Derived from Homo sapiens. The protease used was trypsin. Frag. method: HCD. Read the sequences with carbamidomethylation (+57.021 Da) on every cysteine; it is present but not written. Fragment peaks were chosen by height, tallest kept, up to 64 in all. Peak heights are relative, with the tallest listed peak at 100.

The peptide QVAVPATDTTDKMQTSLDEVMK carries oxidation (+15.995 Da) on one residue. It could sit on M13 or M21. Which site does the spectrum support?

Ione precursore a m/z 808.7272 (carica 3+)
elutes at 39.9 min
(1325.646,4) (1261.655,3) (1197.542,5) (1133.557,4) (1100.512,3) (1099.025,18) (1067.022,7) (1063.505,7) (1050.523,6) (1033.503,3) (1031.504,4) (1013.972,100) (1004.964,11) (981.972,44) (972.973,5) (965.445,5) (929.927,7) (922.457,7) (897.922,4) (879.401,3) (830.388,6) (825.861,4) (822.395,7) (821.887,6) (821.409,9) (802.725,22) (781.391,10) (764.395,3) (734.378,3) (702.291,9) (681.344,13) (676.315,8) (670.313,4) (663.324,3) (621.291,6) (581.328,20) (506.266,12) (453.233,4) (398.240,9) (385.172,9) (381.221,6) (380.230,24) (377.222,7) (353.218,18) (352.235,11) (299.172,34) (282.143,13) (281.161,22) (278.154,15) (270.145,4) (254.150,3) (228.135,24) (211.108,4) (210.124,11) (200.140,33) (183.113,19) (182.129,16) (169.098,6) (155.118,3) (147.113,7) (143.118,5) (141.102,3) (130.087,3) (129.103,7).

Modification at M13 explains y2 at 278.154, y4 at 506.266 and y7 at 821.409; modification at M21 does not. Site: M13. Peptide: QVAVPATDTTDKM[Oxidation]QTSLDEVMK.

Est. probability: 99%
Peak labels: {"y1-H2O": 129.10, "y1-NH3": 130.09, "int(PA-CO)": 141.10, "y1": 147.11, "int(PA)": 169.10, "a2": 200.14, "b2-H2O": 210.12, "b2-NH3": 211.11, "b2": 228.14, "int(PAT)": 270.15, "y2": 278.15, "b3-H2O": 281.16, "b3-NH3": 282.14, "b3": 299.17, "y3": 377.22, "b4-H2O": 380.23, "int(PATD)": 385.17, "b4": 398.24, "y4": 506.27, "y5": 621.29, "y11^2+": 663.32, "y6": 734.38, "b8-H2O": 764.40, "precursor-H2O^3+": 802.73, "y7": 821.41, "y14^2+": 821.89, "y14^2+ isotope": 822.40, "y15^2+": 879.40, "y16-CH4SO^2+": 897.92, "y8": 922.46, "y16^2+": 929.93, "y17^2+": 965.45, "y18-CH4SO^2+": 981.97, "y18-H2O^2+": 1004.96, "y18^2+": 1013.97, "y19-CH4SO^2+": 1031.50, "y9": 1050.52, "y19^2+": 1063.51, "y20-CH4SO^2+": 1067.02, "y20^2+": 1099.03, "y10-CH4SO": 1133.56, "y10": 1197.54, "y11-CH4SO": 1261.66, "y11": 1325.65}